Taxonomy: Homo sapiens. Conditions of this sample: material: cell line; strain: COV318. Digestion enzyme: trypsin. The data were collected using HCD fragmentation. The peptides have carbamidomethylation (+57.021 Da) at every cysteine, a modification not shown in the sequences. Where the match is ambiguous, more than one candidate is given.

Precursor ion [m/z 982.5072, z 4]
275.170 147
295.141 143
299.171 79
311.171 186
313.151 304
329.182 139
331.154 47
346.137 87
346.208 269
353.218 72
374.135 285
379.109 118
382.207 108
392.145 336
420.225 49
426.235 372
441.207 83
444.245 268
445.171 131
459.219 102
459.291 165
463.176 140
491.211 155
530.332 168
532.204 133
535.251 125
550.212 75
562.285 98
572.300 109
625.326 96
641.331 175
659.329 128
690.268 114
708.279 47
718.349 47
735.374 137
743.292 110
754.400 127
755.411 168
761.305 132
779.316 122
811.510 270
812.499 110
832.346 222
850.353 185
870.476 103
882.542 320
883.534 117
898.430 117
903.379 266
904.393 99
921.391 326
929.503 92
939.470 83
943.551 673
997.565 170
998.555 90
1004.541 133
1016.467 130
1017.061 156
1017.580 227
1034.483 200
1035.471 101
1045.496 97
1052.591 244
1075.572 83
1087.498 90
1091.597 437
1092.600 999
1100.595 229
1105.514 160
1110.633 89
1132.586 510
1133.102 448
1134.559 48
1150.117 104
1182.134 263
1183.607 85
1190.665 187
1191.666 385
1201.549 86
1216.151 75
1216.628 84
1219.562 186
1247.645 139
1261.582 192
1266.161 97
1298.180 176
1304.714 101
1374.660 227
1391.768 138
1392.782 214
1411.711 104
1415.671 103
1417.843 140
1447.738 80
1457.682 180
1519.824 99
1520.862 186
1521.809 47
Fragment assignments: [(275.170, "y2 +QK"), (346.208, "y3 +A"), (459.291, "y4 +L"), (530.332, "y5 +A"), (811.510, "y8 +PAL"), (882.542, "y9 +A"), (997.565, "y10 +D"), (1110.633, "y11 +I"), (1417.843, "y14 +PPI"), (943.551, "y18++"), (1017.061, "y19++ +M(+15.99)"), (1052.591, "y20++ +A"), (1132.586, "y21++ +C"), (755.411, "y21+++"), (1182.134, "y22++ +V"), (1247.645, "y23++ +M"), (1298.180, "y24++ +T"), (392.145, "b3 +EDF"), (463.176, "b4 +A"), (550.212, "b5 +S"), (708.279, "b7 +GT"), (779.316, "b8 +A"), (850.353, "b9 +A"), (921.391, "b10 +A"), (1034.483, "b11 +L"), (1105.514, "b12 +A"), (1219.562, "b14 +GG"), (329.182, "y3-NH3"), (1100.595, "y21-CH4SO++"), (374.135, "b3-H2O"), (445.171, "b4-H2O"), (532.204, "b5-H2O"), (690.268, "b7-H2O"), (761.305, "b8-H2O"), (832.346, "b9-H2O"), (903.379, "b10-H2O"), (1016.467, "b11-H2O"), (1087.498, "b12-H2O"), (1201.549, "b14-H2O"), (1415.671, "b16-H2O"), (295.141, "int. PNT-H2O"), (299.171, "int. LAGG"), (313.151, "int. PNT"), (353.218, "int. APAL"), (379.109, "int. CAM(+15.99)")]
Top hit: EDFASGTAAALAGGITMVCAM(+15.99)PNTRPPIIDAPALALAQK (very likely)
Mods: oxidation on M21
Calculated monoisotopic mass: 3925.9740 Da
Precursor mass error: +6.5 ppm
Share of listed intensity explained: 50%
Bond coverage: 26 of 38